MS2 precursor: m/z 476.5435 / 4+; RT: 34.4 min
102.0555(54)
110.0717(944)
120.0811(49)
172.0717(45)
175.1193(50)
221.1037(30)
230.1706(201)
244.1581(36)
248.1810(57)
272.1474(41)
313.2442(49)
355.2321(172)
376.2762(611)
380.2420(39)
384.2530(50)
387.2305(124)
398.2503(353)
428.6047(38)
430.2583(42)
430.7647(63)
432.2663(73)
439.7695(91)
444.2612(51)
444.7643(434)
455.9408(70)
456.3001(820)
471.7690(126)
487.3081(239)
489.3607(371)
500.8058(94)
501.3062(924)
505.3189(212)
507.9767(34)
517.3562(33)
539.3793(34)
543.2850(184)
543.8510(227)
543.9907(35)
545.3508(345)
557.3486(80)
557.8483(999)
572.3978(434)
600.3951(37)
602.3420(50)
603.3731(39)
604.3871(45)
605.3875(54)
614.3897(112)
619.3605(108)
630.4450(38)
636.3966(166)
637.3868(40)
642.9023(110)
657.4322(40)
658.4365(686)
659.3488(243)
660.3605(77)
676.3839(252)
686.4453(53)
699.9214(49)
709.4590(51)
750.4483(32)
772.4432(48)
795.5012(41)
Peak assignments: y1 = 376.28, y2 = 505.32, y3 = 619.36, y4 = 676.38, b3^2 = 380.24, b4^2 = 444.76, b5^2 = 501.31, b6^2 = 557.85, b7^2 = 614.39, b8^2 = 642.90, b9^2 = 699.92, y2-H2O = 487.31, y2-H2O^2 = 244.16, y5-NH3 = 772.44, b7-H2O^2 = 605.39, int(K(+229.16)EL) = 600.40, imm(E) = 102.06, intact tag = 230.17
Putative peptide: (+229.16)-GDK(+229.16)ELLIGNEK(+229.16)
Conf.: almost certain
Calculated mass: 1902.1395 Da
Matched intensity: 40%
Bond coverage: 8 of 10
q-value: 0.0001
Observed mass: 1902.145 Da
Order taken from the database: G1-K3

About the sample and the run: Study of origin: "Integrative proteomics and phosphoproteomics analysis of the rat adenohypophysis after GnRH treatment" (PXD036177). Species sampled: Rattus norvegicus. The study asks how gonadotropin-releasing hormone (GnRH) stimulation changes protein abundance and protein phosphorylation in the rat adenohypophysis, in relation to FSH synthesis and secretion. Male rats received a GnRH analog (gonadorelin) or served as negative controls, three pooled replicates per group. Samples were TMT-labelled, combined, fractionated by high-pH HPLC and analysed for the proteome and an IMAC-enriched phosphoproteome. The sample: material: adenohypophysis; multiplexed conditions: negative control and GnRH (gonadorelin) treated. The digestion used trypsin. Fragmentation by HCD; spectra measured on Q Exactive HF.